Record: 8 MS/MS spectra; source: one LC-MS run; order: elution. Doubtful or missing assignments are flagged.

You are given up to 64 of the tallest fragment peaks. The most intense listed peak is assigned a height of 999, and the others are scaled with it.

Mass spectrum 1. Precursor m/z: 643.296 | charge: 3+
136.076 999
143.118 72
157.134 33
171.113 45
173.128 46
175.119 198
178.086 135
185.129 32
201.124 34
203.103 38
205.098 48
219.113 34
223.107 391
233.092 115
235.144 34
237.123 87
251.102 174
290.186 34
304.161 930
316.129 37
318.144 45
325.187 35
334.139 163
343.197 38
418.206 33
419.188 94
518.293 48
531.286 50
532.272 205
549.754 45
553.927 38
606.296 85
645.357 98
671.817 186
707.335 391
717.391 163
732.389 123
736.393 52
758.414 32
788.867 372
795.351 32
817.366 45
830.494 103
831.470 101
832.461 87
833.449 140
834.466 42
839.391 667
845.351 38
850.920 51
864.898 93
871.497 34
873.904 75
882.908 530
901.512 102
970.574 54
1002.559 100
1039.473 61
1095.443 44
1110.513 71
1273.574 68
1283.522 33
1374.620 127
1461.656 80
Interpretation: YSTYAMLAGDTSILDER, carrying a sodium ion in place of a proton (+21.982 Da) at an undetermined site
Match probability: 0.90
Other possibilities: none
Measured neutral mass: 1926.866 Da
Ions assigned:
136.076 999 immonium Y
143.118 72 none
157.134 33 LA-CO internal
171.113 45 none
173.128 46 SI-CO internal
175.119 198 y1
178.086 135 none
185.129 32 LA internal
201.124 34 SI internal
203.103 38 none
205.098 48 none
219.113 34 none
223.107 391 a2
233.092 115 b2-H2O
235.144 34 none
237.123 87 none
251.102 174 b2
290.186 34 none
304.161 930 y2
316.129 37 none
318.144 45 none
325.187 35 none
334.139 163 b3-H2O
343.197 38 none
418.206 33 none
419.188 94 y3
518.293 48 none
531.286 50 none
532.272 205 y4
549.754 45 y10^2
553.927 38 none
606.296 85 y11^2
645.357 98 y5
671.817 186 y12^2
707.335 391 y13^2
717.391 163 none
732.389 123 y6
736.393 52 none
758.414 32 none
788.867 372 y14^2
795.351 32 none
817.366 45 none
830.494 103 none
831.470 101 none
832.461 87 none
833.449 140 none
834.466 42 none
839.391 667 y15^2
845.351 38 none
850.920 51 none
864.898 93 none
871.497 34 none
873.904 75 y16-H2O^2
882.908 530 y16^2
901.512 102 none
970.574 54 none
1002.559 100 none
1039.473 61 none
1095.443 44 b10
1110.513 71 none
1273.574 68 none
1283.522 33 b12
1374.620 127 none
1461.656 80 none

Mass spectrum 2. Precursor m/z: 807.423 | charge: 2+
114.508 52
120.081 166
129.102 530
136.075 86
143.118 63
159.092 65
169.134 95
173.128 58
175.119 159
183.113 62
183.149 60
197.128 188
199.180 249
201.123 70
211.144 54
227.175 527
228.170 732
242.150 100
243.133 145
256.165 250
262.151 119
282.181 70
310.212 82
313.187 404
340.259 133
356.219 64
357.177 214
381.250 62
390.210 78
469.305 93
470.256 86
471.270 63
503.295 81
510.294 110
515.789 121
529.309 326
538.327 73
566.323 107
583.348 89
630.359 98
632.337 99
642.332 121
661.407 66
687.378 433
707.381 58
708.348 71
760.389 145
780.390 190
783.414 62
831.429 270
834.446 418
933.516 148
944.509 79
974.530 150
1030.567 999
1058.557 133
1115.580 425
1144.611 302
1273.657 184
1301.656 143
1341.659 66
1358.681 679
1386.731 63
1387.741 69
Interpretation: [Carbamidomethyl]-VVGWGNLAQELQSR
Match probability: 0.70
Other possibilities: something else (prob. 0.30)
Measured neutral mass: 1612.831 Da
Ions assigned:
114.508 52 none
120.081 166 none
129.102 530 a1
136.075 86 none
143.118 63 none
159.092 65 immonium W
169.134 95 none
173.128 58 none
175.119 159 y1
183.113 62 none
183.149 60 none
197.128 188 none
199.180 249 none
201.123 70 none
211.144 54 none
227.175 527 none
228.170 732 a2
242.150 100 LQ internal
243.133 145 EL internal
256.165 250 b2
262.151 119 y2
282.181 70 none
310.212 82 none
313.187 404 b3
340.259 133 none
356.219 64 none
357.177 214 none
381.250 62 none
390.210 78 y3
469.305 93 none
470.256 86 none
471.270 63 none
503.295 81 y4
510.294 110 none
515.789 121 none
529.309 326 none
538.327 73 none
566.323 107 none
583.348 89 none
630.359 98 none
632.337 99 y5
642.332 121 y11-H2O^2
661.407 66 none
687.378 433 none
707.381 58 none
708.348 71 none
760.389 145 y6
780.390 190 none
783.414 62 b7
831.429 270 y7
834.446 418 none
933.516 148 none
944.509 79 y8
974.530 150 none
1030.567 999 none
1058.557 133 y9
1115.580 425 y10
1144.611 302 none
1273.657 184 none
1301.656 143 y11
1341.659 66 y12-NH3
1358.681 679 y12
1386.731 63 none
1387.741 69 none

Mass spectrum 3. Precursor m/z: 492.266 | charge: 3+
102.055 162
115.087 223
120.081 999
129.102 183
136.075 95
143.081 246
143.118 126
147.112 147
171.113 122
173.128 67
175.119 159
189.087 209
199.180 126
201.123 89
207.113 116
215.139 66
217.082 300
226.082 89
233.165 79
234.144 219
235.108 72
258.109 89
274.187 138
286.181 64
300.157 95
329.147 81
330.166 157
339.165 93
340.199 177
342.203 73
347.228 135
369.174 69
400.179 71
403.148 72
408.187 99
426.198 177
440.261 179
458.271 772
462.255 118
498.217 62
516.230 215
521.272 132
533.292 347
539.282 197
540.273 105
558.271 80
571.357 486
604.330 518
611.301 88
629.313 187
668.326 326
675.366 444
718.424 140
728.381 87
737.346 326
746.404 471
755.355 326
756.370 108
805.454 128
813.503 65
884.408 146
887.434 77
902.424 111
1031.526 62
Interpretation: EKIEEVAQAEISK selected as M+1
Match probability: 0.95
Other possibilities: none
Modified residues: none
Calculated monoisotopic mass: 1472.7722 Da
Measured neutral mass: 1473.776 Da (M+1 peak)
Ions assigned:
102.055 162 a1
115.087 223 none
120.081 999 none
129.102 183 y1-H2O
136.075 95 none
143.081 246 none
143.118 126 none
147.112 147 y1
171.113 122 none
173.128 67 none
175.119 159 none
189.087 209 none
199.180 126 none
201.123 89 none
207.113 116 none
215.139 66 none
217.082 300 none
226.082 89 none
233.165 79 none
234.144 219 y2
235.108 72 none
258.109 89 none
274.187 138 none
286.181 64 none
300.157 95 none
329.147 81 none
330.166 157 none
339.165 93 none
340.199 177 none
342.203 73 none
347.228 135 y3
369.174 69 none
400.179 71 none
403.148 72 none
408.187 99 none
426.198 177 none
440.261 179 none
458.271 772 none
462.255 118 none
498.217 62 none
516.230 215 none
521.272 132 none
533.292 347 none
539.282 197 none
540.273 105 none
558.271 80 none
571.357 486 none
604.330 518 none
611.301 88 b5-H2O
629.313 187 b5
668.326 326 none
675.366 444 y6
718.424 140 none
728.381 87 b6
737.346 326 none
746.404 471 y7
755.355 326 none
756.370 108 none
805.454 128 none
813.503 65 none
884.408 146 none
887.434 77 none
902.424 111 none
1031.526 62 none

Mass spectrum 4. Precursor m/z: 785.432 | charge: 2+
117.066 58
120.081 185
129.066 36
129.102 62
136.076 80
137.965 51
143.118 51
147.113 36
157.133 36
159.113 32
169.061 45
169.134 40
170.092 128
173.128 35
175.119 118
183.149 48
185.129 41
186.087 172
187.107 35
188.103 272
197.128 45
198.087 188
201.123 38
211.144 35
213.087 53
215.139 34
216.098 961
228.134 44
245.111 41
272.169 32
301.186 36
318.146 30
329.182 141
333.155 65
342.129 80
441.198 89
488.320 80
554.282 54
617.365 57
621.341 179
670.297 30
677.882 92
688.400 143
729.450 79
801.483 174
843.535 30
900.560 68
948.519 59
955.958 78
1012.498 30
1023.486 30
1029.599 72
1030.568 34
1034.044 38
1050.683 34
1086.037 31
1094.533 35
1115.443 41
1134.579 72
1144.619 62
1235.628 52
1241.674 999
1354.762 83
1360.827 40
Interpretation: [Carbamidomethyl]-SALPDEVLAESLIR
Match probability: 0.70
Other possibilities: something else (prob. 0.30)
Measured neutral mass: 1568.849 Da
Ions assigned:
117.066 58 a1
120.081 185 none
129.066 36 none
129.102 62 none
136.076 80 none
137.965 51 none
143.118 51 none
147.113 36 none
157.133 36 AL-CO internal
159.113 32 none
169.061 45 none
169.134 40 none
170.092 128 none
173.128 35 SL-CO internal
175.119 118 y1
183.149 48 LP-CO internal
185.129 41 AL internal
186.087 172 none
187.107 35 none
188.103 272 a2
197.128 45 none
198.087 188 b2-H2O
201.123 38 SL internal
211.144 35 LP internal
213.087 53 PD internal
215.139 34 none
216.098 961 b2
228.134 44 none
245.111 41 none
272.169 32 none
301.186 36 a3
318.146 30 none
329.182 141 b3
333.155 65 none
342.129 80 PDE internal
441.198 89 PDEV internal
488.320 80 y4
554.282 54 PDEVL internal
617.365 57 y5
621.341 179 y11^2
670.297 30 none
677.882 92 y12^2
688.400 143 y6
729.450 79 none
801.483 174 y7
843.535 30 none
900.560 68 y8
948.519 59 none
955.958 78 none
1012.498 30 none
1023.486 30 none
1029.599 72 y9
1030.568 34 none
1034.044 38 none
1050.683 34 none
1086.037 31 none
1094.533 35 none
1115.443 41 none
1134.579 72 none
1144.619 62 y10
1235.628 52 none
1241.674 999 y11
1354.762 83 y12
1360.827 40 none

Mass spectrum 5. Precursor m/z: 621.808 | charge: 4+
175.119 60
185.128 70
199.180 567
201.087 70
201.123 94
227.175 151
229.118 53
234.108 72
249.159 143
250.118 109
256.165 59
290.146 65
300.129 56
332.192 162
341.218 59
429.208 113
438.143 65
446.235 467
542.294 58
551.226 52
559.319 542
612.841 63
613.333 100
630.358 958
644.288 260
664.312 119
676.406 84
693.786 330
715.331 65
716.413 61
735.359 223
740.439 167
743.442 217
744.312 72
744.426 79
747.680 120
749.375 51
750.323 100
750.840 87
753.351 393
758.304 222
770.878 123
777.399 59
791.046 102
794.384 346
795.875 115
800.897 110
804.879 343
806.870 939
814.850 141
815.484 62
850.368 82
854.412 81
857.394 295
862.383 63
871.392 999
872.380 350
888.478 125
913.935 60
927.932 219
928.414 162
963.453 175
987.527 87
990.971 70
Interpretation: LINYC[Carbamidomethyl]LVTGGTGPLDELAINGQK with a calcium ion in place of two protons (+37.947 Da); the site is not settled
Match probability: 0.90
Other possibilities: none
Measured neutral mass: 2483.203 Da
Ions assigned:
175.119 60 none
185.128 70 none
199.180 567 a2
201.087 70 none
201.123 94 none
227.175 151 b2
229.118 53 none
234.108 72 none
249.159 143 none
250.118 109 none
256.165 59 none
290.146 65 none
300.129 56 NGQ internal
332.192 162 y3
341.218 59 b3
429.208 113 y4-NH3
438.143 65 NYC[Carbamidomethyl] internal
446.235 467 y4
542.294 58 y5-NH3
551.226 52 INYC[Carbamidomethyl] internal
559.319 542 y5
612.841 63 none
613.333 100 y6-NH3
630.358 958 y6
644.288 260 none
664.312 119 b5
676.406 84 none
693.786 330 none
715.331 65 none
716.413 61 none
735.359 223 none
740.439 167 none
743.442 217 y7
744.312 72 none
744.426 79 none
747.680 120 none
749.375 51 none
750.323 100 none
750.840 87 none
753.351 393 none
758.304 222 none
770.878 123 none
777.399 59 b6
791.046 102 none
794.384 346 none
795.875 115 y16-H2O^2
800.897 110 none
804.879 343 y16^2
806.870 939 none
814.850 141 none
815.484 62 none
850.368 82 none
854.412 81 y17^2
857.394 295 none
862.383 63 none
871.392 999 none
872.380 350 none
888.478 125 none
913.935 60 none
927.932 219 none
928.414 162 none
963.453 175 none
987.527 87 none
990.971 70 y19^2

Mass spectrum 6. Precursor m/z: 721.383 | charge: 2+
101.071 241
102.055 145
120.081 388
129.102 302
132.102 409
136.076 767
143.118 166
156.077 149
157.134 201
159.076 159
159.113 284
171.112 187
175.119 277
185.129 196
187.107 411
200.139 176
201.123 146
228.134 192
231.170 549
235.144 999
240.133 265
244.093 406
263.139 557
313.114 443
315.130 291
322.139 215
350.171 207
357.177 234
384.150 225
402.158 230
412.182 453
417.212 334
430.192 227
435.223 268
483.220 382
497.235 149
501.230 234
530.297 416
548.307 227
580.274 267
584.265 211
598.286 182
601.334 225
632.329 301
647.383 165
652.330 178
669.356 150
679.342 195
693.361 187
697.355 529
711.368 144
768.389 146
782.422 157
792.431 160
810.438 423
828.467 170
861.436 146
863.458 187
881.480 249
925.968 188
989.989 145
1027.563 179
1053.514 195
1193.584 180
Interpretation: YVSYALLAGDASVL
Match probability: 0.99
Other possibilities: none
Modified residues: none
Calculated monoisotopic mass: 1440.7500 Da
Measured neutral mass: 1440.751 Da
Ions assigned:
101.071 241 none
102.055 145 none
120.081 388 none
129.102 302 none
132.102 409 y1
136.076 767 immonium Y
143.118 166 none
156.077 149 none
157.134 201 none
159.076 159 none
159.113 284 none
171.112 187 none
175.119 277 none
185.129 196 none
187.107 411 none
200.139 176 none
201.123 146 none
228.134 192 none
231.170 549 y2
235.144 999 a2
240.133 265 none
244.093 406 AGD internal
263.139 557 b2
313.114 443 none
315.130 291 AGDA internal
322.139 215 SYA internal
350.171 207 b3
357.177 234 LAGD internal
384.150 225 none
402.158 230 none
412.182 453 none
417.212 334 none
430.192 227 none
435.223 268 SYAL internal
483.220 382 none
497.235 149 none
501.230 234 none
530.297 416 none
548.307 227 none
580.274 267 none
584.265 211 none
598.286 182 none
601.334 225 none
632.329 301 y7
647.383 165 none
652.330 178 none
669.356 150 a6
679.342 195 b6-H2O
693.361 187 none
697.355 529 b6
711.368 144 none
768.389 146 none
782.422 157 none
792.431 160 b7-H2O
810.438 423 b7
828.467 170 none
861.436 146 none
863.458 187 b8-H2O
881.480 249 b8
925.968 188 none
989.989 145 none
1027.563 179 none
1053.514 195 none
1193.584 180 b12-H2O

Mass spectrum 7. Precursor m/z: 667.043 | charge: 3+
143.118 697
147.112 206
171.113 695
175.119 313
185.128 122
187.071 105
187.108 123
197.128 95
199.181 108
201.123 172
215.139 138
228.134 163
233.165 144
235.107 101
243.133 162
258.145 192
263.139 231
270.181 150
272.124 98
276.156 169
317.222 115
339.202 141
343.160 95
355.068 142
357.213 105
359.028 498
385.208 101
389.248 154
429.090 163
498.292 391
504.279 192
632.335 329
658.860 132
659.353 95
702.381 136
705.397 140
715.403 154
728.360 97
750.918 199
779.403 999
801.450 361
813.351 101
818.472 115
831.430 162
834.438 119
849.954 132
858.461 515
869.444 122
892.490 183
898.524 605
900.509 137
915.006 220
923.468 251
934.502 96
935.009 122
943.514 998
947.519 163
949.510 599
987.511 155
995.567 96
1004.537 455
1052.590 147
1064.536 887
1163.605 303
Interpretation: IGLNTALLEGPPGELLIEK plus a sodium ion in place of a proton (+21.982 Da), site not determined
Match probability: 0.90
Other possibilities: none
Measured neutral mass: 1998.107 Da
Ions assigned:
143.118 697 a2
147.112 206 y1
171.113 695 b2
175.119 313 none
185.128 122 AL internal
187.071 105 GE internal
187.108 123 none
197.128 95 none
199.181 108 none
201.123 172 none
215.139 138 EL-CO internal
228.134 163 LN internal
233.165 144 none
235.107 101 none
243.133 162 EL internal
258.145 192 y2-H2O
263.139 231 none
270.181 150 none
272.124 98 none
276.156 169 y2
317.222 115 none
339.202 141 none
343.160 95 none
355.068 142 none
357.213 105 none
359.028 498 none
385.208 101 none
389.248 154 none
429.090 163 none
498.292 391 y9^2
504.279 192 none
632.335 329 none
658.860 132 y12^2
659.353 95 none
702.381 136 none
705.397 140 none
715.403 154 y13^2
728.360 97 none
750.918 199 y14^2
779.403 999 none
801.450 361 y15^2
813.351 101 none
818.472 115 none
831.430 162 none
834.438 119 none
849.954 132 y16-NH3^2
858.461 515 y16^2
869.444 122 none
892.490 183 none
898.524 605 y8
900.509 137 none
915.006 220 y17^2
923.468 251 none
934.502 96 y18-H2O^2
935.009 122 y18-NH3^2
943.514 998 y18^2
947.519 163 b9
949.510 599 none
987.511 155 b10-NH3
995.567 96 y9
1004.537 455 b10
1052.590 147 y10
1064.536 887 none
1163.605 303 none

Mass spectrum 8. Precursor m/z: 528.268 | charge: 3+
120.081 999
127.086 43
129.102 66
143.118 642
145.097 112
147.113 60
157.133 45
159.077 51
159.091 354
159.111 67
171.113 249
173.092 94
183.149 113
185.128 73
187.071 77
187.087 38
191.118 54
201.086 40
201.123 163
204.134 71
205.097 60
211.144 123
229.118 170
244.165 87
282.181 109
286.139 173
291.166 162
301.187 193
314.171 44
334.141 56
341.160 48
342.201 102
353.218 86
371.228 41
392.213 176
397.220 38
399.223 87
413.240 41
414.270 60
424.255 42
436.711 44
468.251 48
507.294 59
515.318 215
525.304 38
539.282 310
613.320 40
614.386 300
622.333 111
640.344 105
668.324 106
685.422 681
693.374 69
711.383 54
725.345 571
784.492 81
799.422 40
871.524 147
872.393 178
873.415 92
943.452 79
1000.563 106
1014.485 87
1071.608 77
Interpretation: ATWPLAAFGEFTSGK
Match probability: 0.99
Other possibilities: none
Modified residues: none
Calculated monoisotopic mass: 1581.7827 Da
Measured neutral mass: 1581.782 Da
Ions assigned:
120.081 999 immonium F
127.086 43 none
129.102 66 y1-H2O
143.118 642 none
145.097 112 a2
147.113 60 y1
157.133 45 LA-CO internal
159.077 51 GE-CO internal
159.091 354 immonium W
159.111 67 none
171.113 249 none
173.092 94 b2
183.149 113 PL-CO internal
185.128 73 LA internal
187.071 77 GE internal
187.087 38 none
191.118 54 none
201.086 40 none
201.123 163 none
204.134 71 y2
205.097 60 FG internal
211.144 123 PL internal
229.118 170 none
244.165 87 none
282.181 109 PLA internal
286.139 173 none
291.166 162 y3
301.187 193 none
314.171 44 none
334.141 56 FGE internal
341.160 48 b3-H2O
342.201 102 none
353.218 86 PLAA internal
371.228 41 none
392.213 176 y4
397.220 38 WPL internal
399.223 87 none
413.240 41 none
414.270 60 none
424.255 42 none
436.711 44 y8^2
468.251 48 none
507.294 59 none
515.318 215 none
525.304 38 none
539.282 310 y5
613.320 40 none
614.386 300 none
622.333 111 b6-H2O
640.344 105 b6
668.324 106 y6
685.422 681 none
693.374 69 b7-H2O
711.383 54 b7
725.345 571 y7
784.492 81 none
799.422 40 none
871.524 147 none
872.393 178 none
873.415 92 none
943.452 79 y9
1000.563 106 none
1014.485 87 y10
1071.608 77 none

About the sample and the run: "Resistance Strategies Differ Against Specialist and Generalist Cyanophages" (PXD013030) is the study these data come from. Sample conditions: organism: Synechococcus; treatment: cyanophage infection. Digestion of the proteins employed trypsin. How were the spectra acquired? On Q Exactive, using HCD.